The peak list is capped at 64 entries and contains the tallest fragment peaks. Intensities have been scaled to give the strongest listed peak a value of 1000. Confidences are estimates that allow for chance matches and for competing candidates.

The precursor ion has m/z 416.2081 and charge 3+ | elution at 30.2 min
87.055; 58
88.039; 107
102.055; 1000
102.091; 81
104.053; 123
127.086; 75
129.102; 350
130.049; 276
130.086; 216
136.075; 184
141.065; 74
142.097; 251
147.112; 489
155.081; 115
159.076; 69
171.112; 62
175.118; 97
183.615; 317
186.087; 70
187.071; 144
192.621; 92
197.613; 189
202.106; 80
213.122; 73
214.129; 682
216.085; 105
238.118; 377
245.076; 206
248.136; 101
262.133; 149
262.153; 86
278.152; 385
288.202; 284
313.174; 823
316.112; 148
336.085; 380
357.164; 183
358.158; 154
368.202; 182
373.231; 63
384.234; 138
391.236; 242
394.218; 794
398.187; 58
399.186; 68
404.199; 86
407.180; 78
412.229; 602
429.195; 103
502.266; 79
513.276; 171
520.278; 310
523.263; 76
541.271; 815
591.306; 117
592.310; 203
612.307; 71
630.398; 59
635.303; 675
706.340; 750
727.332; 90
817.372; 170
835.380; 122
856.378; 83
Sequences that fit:
1. RGPTEADELMK - high, 99%
Chemical formula: C51H87N15O19S | Theoretical neutral mass: 1245.6023 Da | Precursor mass error: +0.1 ppm | Intensity explained: 67% | Protein: Glucose-6-phosphate 1-dehydrogenase (G6PD, P11413) | Specificity: one end was not made by the enzyme
Labelled peaks: imm D 88.039, imm E 102.055, imm M 104.053, internal GP-CO 127.086, y(1)-H2O 129.102, y(1)-NH3 130.086, y(1) 147.112, internal GP 155.081, internal AD-CO 159.076, internal AD 187.071, b(4)-H2O^2 197.613, b(2) 214.129, internal DE 245.076, b(5)-H2O^2 262.133, y(2) 278.152, internal EAD 316.112, internal DEL 358.158, a(4) 384.234, y(3) 391.236, b(4)-H2O 394.218, internal PTEA 399.186, b(4) 412.229, internal ADEL 429.195, y(4)-H2O 502.266, a(5) 513.276, y(4) 520.278, b(5)-H2O 523.263, b(5) 541.271, b(6) 612.307, y(5) 635.303, y(6) 706.340, b(7) 727.332, y(7)-H2O 817.372, y(7) 835.380, b(8) 856.378

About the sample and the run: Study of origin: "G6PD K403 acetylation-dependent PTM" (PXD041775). Taxonomy: Homo sapiens. Sample details: strain: HEK293T; material: immunoprecipitated Flag-tagged G6PD (gel band); extract: anti-Flag immunoprecipitation, in-gel tryptic digest. The enzyme used for digestion was trypsin. Which instrument and fragmentation? Q Exactive and HCD.